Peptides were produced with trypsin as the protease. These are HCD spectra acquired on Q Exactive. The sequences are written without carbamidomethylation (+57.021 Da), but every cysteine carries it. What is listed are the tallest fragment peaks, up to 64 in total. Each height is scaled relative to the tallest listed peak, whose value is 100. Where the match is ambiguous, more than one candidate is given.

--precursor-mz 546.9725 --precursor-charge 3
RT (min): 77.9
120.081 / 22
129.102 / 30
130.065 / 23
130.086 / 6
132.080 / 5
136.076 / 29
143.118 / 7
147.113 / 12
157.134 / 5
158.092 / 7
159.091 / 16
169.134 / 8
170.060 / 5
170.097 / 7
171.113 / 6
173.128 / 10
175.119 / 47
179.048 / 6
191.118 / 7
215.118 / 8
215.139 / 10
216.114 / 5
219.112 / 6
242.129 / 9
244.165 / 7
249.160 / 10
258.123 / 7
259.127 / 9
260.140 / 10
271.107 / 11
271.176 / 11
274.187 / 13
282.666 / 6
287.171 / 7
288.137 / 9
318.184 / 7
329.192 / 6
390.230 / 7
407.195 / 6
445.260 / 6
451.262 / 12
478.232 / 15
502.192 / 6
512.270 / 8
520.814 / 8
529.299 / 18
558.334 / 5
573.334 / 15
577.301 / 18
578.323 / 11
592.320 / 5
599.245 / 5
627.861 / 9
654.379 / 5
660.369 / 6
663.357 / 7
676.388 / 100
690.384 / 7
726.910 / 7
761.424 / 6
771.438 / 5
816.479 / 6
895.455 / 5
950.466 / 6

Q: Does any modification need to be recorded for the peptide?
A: No, there is none to report.

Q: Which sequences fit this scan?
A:
1) WTPVDRLPTPTTVR 99%

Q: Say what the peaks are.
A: 175.119 = y1; 274.187 = y2; 573.334 = y5; 287.171 = y5(2+); 771.438 = y7; 520.814 = y9(2+); 578.323 = y10(2+); 627.861 = y11(2+); 676.388 = y12(2+); 451.262 = y12(3+); 726.910 = y13(2+); 288.137 = b2; 158.092 = y1-NH3; 260.140 = a2; 159.091 = W immonium